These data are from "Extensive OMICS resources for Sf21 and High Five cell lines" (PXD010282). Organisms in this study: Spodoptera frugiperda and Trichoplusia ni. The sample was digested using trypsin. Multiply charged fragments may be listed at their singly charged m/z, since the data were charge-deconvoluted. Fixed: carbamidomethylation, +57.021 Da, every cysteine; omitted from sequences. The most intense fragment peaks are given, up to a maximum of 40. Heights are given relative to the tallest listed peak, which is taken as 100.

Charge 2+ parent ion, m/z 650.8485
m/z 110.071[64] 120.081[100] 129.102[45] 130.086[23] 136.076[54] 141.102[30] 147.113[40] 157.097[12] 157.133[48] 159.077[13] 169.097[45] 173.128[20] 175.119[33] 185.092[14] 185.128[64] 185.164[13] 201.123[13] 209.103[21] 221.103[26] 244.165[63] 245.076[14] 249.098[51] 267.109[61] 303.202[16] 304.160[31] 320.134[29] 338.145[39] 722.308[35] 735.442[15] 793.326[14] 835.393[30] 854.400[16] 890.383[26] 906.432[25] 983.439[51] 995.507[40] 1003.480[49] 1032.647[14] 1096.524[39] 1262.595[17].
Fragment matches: 147.11 y1+ | 722.31 y6+ | 835.39 y7+ | 906.43 y8+ | 1003.48 y9+ | 185.13 b2+ | 129.10 y1-H2O+ | 130.09 y1-NH3+ | 157.13 a2+
Proposed sequence: ALLPAIGSNW[+15.9949]DK
ID confidence: 0.70
Competing matches: another sequence or form (0.30)